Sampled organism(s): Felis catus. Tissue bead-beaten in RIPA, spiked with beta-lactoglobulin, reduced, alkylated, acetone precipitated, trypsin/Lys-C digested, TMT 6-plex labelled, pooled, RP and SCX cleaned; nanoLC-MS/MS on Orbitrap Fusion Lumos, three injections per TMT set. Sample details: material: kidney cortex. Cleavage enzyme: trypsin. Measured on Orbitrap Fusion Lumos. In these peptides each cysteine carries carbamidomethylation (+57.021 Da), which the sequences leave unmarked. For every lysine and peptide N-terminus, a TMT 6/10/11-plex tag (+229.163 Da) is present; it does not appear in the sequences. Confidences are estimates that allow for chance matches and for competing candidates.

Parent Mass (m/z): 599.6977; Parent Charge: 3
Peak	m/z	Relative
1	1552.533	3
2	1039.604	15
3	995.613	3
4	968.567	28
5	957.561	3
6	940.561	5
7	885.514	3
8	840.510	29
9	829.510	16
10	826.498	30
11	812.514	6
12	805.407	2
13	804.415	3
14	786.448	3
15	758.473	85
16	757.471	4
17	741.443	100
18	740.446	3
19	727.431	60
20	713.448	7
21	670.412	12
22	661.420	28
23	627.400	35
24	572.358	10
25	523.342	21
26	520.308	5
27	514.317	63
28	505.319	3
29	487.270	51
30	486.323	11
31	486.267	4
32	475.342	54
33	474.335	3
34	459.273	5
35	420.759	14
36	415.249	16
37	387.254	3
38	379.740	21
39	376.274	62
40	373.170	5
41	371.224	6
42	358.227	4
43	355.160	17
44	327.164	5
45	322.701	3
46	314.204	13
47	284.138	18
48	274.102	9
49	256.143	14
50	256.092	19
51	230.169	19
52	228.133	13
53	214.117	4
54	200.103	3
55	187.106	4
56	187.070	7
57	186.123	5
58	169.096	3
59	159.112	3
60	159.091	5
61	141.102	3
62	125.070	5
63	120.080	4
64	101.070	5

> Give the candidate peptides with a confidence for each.
GQVLNVQAPWVK (prob. 0.99)

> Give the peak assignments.
ion	m/z
Imm-Q	101.070
internal-AP-CO	141.102
Imm-W	159.091
internal-AP	169.096
internal-NV-CO	186.123
internal-QA	200.103
internal-NV	214.117
internal-QV	228.133
intact tag	230.169
internal-PW-CO	256.143
internal-PW	284.138
y3-NH3++	322.701
y4-NH3++	371.224
y1	376.274
y4++	379.740
a2	387.254
b2	415.249
y2	475.342
a3	486.323
b3	514.317
y7-NH3++	520.308
b4	627.400
y3	661.420
a5	713.448
b5	741.443
y4	758.473
a6	812.514
y5	829.510
b6	840.510
y6	957.561
b7	968.567
b8	1039.604

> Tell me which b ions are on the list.
b2, b3, b4, b5, b6, b7 and b8.

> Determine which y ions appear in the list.
y1, y2, y3, y4, y5 and y6.